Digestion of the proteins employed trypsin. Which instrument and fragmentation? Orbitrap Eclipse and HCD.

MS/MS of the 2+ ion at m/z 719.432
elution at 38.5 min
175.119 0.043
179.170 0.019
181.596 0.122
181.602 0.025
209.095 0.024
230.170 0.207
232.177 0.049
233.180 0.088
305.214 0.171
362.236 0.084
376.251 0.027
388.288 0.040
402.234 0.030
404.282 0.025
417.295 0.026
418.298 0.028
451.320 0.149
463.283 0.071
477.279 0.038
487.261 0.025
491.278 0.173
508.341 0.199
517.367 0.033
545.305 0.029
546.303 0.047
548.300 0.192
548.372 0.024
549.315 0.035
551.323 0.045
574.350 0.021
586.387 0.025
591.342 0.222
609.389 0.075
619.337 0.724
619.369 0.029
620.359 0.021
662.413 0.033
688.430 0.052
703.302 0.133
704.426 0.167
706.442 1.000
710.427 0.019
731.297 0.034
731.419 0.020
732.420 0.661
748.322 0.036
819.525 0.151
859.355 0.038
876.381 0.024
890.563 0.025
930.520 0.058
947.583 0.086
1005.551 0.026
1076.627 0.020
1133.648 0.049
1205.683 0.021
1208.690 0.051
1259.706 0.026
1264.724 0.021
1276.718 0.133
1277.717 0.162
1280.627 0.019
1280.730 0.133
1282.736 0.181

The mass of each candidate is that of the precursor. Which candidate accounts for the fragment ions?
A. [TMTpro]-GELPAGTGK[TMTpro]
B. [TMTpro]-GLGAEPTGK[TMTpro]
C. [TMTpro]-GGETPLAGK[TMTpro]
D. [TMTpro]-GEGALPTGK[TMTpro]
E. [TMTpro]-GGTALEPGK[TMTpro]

Answer: D
The matched b and y ions number 8 for A, 8 for B, 7 for C, 14 for D and 7 for E.

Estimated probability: 99%
Fragment ions: 305.214 = cleaved tag, 362.236 = b1, 451.320 = y1, 463.283 = a2, 491.278 = b2, 508.341 = y2, 548.300 = b3, 591.342 = a4, 609.389 = y3, 619.337 = b4, 688.430 = y4-H2O, 704.426 = a5, 706.442 = y4, 710.427 = parent-H2O 2+, 732.420 = b5, 819.525 = y5, 890.563 = y6, 930.520 = b7, 947.583 = y7, 1076.627 = y8